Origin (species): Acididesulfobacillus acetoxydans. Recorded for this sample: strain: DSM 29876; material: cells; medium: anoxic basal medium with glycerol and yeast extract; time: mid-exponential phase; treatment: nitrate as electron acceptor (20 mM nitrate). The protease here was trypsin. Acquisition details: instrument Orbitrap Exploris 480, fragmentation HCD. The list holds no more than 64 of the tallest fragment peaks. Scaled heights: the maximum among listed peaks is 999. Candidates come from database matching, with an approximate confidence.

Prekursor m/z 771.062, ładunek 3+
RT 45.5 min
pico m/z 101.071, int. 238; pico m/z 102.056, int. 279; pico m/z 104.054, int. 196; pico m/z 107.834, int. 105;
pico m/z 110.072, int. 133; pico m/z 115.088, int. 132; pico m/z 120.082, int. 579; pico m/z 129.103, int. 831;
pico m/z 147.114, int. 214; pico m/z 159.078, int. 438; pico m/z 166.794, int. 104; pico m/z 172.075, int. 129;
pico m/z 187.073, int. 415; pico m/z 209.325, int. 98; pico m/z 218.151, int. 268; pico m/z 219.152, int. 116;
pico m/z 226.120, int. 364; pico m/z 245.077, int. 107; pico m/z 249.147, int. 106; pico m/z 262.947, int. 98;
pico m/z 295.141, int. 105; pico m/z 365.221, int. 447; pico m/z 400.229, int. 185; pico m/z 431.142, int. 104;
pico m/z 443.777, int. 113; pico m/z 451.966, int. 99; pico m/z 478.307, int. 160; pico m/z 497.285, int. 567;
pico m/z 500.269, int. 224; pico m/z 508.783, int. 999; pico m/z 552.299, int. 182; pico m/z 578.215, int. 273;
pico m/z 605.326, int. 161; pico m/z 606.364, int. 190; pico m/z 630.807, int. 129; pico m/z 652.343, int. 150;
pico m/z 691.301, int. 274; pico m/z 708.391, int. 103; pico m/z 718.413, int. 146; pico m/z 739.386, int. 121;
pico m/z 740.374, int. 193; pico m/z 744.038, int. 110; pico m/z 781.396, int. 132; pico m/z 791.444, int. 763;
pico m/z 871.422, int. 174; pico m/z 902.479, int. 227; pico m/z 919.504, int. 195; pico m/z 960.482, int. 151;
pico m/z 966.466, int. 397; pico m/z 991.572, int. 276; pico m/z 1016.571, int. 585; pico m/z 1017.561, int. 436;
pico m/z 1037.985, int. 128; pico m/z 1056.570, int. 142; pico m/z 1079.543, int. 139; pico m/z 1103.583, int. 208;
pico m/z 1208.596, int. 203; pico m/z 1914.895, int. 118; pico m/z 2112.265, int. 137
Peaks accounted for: 147.114 y1; 218.151 y2; 365.221 y3; 478.307 y4; 606.364 y5; 791.444 y7; 919.504 y8; 1016.571 y9; 508.783 y9++; 1103.583 y10; 552.299 y10++; 187.073 b2; 431.142 b4; 578.215 b5; 691.301 b6; 966.466 b8; 1079.543 b9; 1208.596 b10; 129.103 y1-H2O; 902.479 y8-NH3; 500.269 y9-NH3++; 159.078 a2; 226.120 internal-PQ; 245.077 internal-ED; 652.343 internal-PQGQQI; 101.071 immonium Q; 102.056 immonium E; 120.082 immonium F
Sequence: DAEDFLKFLESPQGQQIFAK
Estimated probability: 0.99
Competing matches: none found
Elemental formula: C106H159N25O33
Calculated monoisotopic mass: 2310.1532 Da
Share of listed intensity explained: 66%
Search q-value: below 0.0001
Observed mass: 2310.164 Da